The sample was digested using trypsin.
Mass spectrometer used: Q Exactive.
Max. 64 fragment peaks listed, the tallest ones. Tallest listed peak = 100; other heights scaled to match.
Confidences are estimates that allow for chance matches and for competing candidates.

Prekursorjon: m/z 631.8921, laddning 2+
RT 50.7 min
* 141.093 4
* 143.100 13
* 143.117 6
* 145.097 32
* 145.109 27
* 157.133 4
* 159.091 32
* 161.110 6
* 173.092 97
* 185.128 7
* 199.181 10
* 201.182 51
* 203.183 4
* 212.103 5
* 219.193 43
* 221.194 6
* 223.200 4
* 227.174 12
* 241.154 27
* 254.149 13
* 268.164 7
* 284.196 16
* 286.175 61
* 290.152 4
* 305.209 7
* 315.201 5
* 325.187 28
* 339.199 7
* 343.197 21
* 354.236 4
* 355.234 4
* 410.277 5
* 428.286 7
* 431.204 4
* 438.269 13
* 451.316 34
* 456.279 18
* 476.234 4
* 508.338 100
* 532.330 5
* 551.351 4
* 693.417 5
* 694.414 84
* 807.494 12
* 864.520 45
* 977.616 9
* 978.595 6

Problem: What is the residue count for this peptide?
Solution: 9 amino acid residues.

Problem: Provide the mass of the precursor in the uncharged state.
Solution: Result 1261.770 Da; calc: (m/z − 1.00728) × 2.

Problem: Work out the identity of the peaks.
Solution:
- 451.316: y1
- 508.338: y2
- 694.414: y3
- 807.494: y4
- 864.520: y5
- 173.092: b2
- 286.175: b3
- 456.279: b5
- 268.164: b3-H2O
- 438.269: b5-H2O
- 551.351: b6-H2O
- 145.097: a2
- 428.286: a5
- 157.133: int. AI-CO
- 185.128: int. AI
- 199.181: int. IL-CO
- 227.174: int. IL
- 284.196: int. ILG
- 355.234: int. AILG
- 159.091: imm W
- 305.209: cleaved tag

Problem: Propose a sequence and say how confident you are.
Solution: TAILGLWGK(itraq8) (prob. 0.99)